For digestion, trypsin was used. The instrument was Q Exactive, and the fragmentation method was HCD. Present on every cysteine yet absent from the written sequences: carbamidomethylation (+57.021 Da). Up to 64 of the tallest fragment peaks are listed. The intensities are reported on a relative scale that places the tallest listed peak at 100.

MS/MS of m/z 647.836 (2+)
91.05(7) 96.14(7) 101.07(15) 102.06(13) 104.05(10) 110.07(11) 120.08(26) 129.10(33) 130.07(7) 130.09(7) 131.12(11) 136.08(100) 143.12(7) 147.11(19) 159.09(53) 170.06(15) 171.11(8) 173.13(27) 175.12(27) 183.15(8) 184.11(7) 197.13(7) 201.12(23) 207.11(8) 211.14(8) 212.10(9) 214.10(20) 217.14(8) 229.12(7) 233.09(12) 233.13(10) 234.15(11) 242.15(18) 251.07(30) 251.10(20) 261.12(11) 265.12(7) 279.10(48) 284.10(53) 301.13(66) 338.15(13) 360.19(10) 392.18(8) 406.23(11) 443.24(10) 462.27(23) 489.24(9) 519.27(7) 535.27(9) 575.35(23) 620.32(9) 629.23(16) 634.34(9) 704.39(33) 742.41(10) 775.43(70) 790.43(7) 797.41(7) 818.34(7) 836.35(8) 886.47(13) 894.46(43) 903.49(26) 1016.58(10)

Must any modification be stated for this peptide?
Nope.

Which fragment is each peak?
imm Y 136.08, y7 775.43, b2 279.10, y6 704.39, y1 175.12, y8 903.49, y5 575.35, y4 462.27, a2 251.10, imm Q 101.07, y8-NH3 886.47, imm E 102.06, y8-H2O 2+ 443.24, y9 1016.58, b3 392.18

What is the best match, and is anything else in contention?
1. YDLQAEISTVR | firm, 99%

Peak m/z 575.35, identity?
At m/z 575.35: y5, corresponding to the last 5 residues (ISTVR), charge 1+.

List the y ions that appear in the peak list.
y1, y4, y5, y6, y7, y8 and y9.

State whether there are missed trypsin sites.
No.

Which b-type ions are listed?
b2 and b3.